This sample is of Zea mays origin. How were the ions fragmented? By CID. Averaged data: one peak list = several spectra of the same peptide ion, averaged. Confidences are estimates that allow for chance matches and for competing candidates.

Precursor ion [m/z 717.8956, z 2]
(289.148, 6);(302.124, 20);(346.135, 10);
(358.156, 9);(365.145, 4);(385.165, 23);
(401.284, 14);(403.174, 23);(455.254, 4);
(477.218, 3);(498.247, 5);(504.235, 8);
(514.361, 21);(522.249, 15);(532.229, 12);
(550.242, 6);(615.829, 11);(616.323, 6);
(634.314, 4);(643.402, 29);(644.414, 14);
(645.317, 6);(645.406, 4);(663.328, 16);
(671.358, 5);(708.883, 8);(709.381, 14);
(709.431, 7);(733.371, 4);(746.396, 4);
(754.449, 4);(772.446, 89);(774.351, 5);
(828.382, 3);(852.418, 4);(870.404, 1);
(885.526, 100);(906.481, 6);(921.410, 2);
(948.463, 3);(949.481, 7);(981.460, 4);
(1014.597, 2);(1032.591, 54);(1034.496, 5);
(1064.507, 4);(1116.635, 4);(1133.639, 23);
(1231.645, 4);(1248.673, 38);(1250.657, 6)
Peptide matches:
#1 SVDTFLEELIIR: 99%
Mods: none
Molecular formula: C65H107N15O21
Explained intensity: 84%
Residues whose order the peaks leave open: S1-V2, I10-R12
Peaks accounted for: {"b3": 302.124, "b4-H2O": 385.165, "y3": 401.284, "b4": 403.174, "y4": 514.361, "a5": 522.249, "b5-H2O": 532.229, "b5": 550.242, "y10-H2O^2+": 615.829, "y10-NH3^2+": 616.323, "y5": 643.402, "y5 isotope": 644.414, "b6-H2O": 645.317, "y5 2nd isotope": 645.406, "b6": 663.328, "parent-H2O^2+": 708.883, "parent-NH3^2+": 709.381, "y6-H2O": 754.449, "y6": 772.446, "b7-H2O": 774.351, "y7": 885.526, "b8": 921.410, "y8-H2O": 1014.597, "y8": 1032.591, "b9": 1034.496, "y9-NH3": 1116.635, "y9": 1133.639, "y10-NH3": 1231.645, "y10": 1248.673}